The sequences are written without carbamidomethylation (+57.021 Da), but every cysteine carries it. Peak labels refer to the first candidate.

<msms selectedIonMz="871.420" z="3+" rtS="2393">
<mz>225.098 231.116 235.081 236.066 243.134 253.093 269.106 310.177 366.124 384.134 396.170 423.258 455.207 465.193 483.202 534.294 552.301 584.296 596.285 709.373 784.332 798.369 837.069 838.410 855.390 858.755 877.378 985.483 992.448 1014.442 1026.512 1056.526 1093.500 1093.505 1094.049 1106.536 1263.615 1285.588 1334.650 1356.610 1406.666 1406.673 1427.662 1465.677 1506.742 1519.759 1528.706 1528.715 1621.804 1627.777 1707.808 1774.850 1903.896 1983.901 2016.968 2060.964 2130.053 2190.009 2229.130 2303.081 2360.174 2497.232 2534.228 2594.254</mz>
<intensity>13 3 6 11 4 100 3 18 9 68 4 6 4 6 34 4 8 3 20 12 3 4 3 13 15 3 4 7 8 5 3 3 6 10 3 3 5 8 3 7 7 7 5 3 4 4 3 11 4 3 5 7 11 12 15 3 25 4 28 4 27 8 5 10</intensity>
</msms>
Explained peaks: none made
Peptide: none found
Observed mass: 2611.238 Da

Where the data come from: The sample is from Homo sapiens. The peptides result from digestion with trypsin. MS2 spectra: HCD, acquired on Q Exactive.